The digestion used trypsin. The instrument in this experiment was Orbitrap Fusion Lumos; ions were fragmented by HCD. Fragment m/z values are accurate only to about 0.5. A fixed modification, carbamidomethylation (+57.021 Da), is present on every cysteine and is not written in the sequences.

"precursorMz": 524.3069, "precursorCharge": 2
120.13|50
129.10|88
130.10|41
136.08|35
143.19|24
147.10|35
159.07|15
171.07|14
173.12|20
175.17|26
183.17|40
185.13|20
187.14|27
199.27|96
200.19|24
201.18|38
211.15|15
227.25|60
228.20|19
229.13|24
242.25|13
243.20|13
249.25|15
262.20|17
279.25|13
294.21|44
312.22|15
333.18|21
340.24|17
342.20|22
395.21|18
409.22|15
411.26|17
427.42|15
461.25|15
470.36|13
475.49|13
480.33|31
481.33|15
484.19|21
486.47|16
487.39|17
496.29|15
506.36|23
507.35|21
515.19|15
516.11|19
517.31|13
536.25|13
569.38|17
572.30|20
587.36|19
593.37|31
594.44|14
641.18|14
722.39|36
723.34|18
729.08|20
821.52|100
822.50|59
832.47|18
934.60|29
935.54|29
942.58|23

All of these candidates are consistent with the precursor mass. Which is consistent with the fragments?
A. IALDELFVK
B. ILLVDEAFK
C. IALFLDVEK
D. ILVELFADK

Best fit: D

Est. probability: 99%
Peak identities: y1 +K at 147.10 | y2 +D at 262.20 | y3 +A at 333.18 | y4 +F at 480.33 | y5 +L at 593.37 | y6 +E at 722.39 | y7 +V at 821.52 | y7 2+ at 411.26 | y8 +L at 934.60 | b2 +IL at 227.25 | y1-H2O at 129.10 | a2 at 199.27 | immonium F at 120.13 | y5 M+1 at 594.44 | y6 M+1 at 723.34 | y7 M+1 at 822.50